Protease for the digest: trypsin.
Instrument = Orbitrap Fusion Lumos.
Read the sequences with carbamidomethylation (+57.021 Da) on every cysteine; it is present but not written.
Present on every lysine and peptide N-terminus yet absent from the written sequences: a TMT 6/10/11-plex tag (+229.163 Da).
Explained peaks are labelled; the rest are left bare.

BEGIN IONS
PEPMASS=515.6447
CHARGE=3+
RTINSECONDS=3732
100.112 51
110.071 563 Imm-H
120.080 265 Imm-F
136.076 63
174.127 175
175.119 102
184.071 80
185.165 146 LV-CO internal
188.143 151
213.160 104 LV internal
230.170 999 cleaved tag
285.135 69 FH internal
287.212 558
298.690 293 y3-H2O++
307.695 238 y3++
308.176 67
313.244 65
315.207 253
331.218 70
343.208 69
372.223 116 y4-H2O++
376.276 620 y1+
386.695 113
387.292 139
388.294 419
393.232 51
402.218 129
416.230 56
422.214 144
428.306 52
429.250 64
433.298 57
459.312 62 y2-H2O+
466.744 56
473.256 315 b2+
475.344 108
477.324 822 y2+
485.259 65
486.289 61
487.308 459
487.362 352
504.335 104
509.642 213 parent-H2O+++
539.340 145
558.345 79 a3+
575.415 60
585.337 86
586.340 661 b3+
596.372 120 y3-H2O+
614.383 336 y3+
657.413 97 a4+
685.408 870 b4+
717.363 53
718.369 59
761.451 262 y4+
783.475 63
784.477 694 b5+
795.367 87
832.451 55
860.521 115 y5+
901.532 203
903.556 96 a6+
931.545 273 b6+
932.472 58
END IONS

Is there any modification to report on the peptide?
No, none.

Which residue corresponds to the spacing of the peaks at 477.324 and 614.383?
The separation is 137.059, consistent with histidine (H) at residue mass 137.059.

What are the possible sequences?
* DQLVVFHTK	99%

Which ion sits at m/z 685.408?
The signal at m/z 685.408 corresponds to b4+, namely the first 4 residues (DQLV), charge 1+.

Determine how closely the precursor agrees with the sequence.
Error -0.3 ppm vs. calculated m/z 515.6449.